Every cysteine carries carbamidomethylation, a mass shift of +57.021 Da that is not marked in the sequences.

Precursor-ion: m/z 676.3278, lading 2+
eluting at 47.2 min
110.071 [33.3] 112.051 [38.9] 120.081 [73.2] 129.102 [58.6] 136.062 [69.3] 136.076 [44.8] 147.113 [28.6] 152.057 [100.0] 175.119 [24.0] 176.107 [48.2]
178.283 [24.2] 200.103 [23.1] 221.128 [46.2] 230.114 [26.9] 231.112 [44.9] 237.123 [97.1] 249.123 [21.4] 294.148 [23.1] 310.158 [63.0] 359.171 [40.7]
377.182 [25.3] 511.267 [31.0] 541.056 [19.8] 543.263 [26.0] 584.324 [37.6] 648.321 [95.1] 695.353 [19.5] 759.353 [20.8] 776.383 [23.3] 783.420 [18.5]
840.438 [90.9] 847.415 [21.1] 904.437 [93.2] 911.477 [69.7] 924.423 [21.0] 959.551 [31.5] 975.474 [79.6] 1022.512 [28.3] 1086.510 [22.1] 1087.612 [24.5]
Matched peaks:
ion	m/z
immonium F	120.08
y1-H2O	129.10
y1	147.11
internal-AGA	200.10
a2	221.13
b2-H2O	231.11
b2	249.12
y2	294.15
b3-H2O	359.17
b3	377.18
y3-CH4SO	584.32
y3	648.32
y4-NH3	759.35
y4	776.38
y5-CH4SO	783.42
y6-CH4SO	840.44
y5	847.42
y6	904.44
y7-CH4SO	911.48
y7	975.47
y8-NH3	1086.51
Shortlist:
- FTQAGAQK(bio)M(ox)K	very likely
Formula: C58H94N16O17S2 | Monoisotopic mass: 1350.6424 Da | Intensity explained: 55% | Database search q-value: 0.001 | Precursor neutral mass: 1350.641 Da

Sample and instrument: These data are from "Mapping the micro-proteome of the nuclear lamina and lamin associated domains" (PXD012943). Organism: Mus musculus. Digestion was done with trypsin. Data were collected with HCD fragmentation on LTQ Orbitrap.